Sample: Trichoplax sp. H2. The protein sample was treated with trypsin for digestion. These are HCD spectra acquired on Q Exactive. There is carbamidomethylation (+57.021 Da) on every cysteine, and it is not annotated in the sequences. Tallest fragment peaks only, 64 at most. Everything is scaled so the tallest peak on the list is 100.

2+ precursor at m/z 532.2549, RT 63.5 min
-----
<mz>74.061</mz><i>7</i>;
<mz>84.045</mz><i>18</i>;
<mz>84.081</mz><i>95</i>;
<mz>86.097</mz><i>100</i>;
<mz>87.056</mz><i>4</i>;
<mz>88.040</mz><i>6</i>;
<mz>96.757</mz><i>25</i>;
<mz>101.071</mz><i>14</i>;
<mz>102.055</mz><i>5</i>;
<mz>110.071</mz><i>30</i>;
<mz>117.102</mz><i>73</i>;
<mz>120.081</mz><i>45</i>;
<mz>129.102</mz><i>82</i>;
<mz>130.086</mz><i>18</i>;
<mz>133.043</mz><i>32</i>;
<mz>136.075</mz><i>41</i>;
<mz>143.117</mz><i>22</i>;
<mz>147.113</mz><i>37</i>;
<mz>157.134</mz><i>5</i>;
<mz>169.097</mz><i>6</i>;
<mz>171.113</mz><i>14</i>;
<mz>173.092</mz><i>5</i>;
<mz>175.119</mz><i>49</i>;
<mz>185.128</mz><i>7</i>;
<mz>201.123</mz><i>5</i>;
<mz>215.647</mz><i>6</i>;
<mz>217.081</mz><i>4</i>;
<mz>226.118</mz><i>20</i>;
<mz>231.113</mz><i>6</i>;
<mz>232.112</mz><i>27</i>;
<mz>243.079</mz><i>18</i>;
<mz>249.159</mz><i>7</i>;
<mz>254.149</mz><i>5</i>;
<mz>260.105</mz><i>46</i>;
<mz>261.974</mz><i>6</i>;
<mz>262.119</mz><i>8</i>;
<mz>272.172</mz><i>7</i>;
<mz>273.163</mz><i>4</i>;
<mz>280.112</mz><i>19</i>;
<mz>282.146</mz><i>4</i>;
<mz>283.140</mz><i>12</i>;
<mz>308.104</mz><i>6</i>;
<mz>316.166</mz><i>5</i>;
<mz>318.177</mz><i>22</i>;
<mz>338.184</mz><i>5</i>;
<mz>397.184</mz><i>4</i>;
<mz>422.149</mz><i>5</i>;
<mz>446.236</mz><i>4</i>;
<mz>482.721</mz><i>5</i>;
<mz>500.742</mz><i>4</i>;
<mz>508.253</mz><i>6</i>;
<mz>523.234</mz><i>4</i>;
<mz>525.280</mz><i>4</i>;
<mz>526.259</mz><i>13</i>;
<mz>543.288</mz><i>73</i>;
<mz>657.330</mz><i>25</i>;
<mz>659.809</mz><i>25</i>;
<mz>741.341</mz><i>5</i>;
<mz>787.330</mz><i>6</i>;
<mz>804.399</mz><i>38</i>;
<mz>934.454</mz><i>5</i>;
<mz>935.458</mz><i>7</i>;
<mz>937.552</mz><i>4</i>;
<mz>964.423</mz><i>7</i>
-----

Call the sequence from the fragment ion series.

Neutral mass 1062.495 Da (precursor m/z 532.2549, 2+).

Stepping through the y ions from the C-terminus, beginning from water plus a proton (19.018):
y1 147.113: +128.095 = K
y3 318.177: +171.064 = possibly G + N
y4 446.236: +128.059 = Q
y5 543.288: +97.052 = P
y6 657.330: +114.042 = N
y7 804.399: +147.069 = F
y8 964.423: +160.024 = C(+57.02)
From the final y ion to the whole peptide (MH+): 99.08 = V

So far the sequence reads VCFNPQ{171.064}K, with masses in place of the unread parts.

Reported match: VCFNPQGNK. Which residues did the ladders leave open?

- GN: calculated 171.064, observed 171.064
Total: 1062.492 Da calculated, 1062.495 Da from the precursor.

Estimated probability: 0.99
Matched peaks: Q-NH3 immonium = 84.045; K-NH3 immonium = 84.081; N immonium = 87.056; Q immonium = 101.071; F immonium = 120.081; y1-H2O = 129.102; y1-NH3 = 130.086; C(cam) immonium = 133.043; y1 = 147.113; a2 = 232.112; b2 = 260.105; PQG internal = 283.140; y3 = 318.177; NPQG internal = 397.184; CFN internal = 422.149; y4 = 446.236; y8^2+ = 482.721; y5-NH3 = 526.259; y5 = 543.288; y6 = 657.330; y7 = 804.399; y8 = 964.423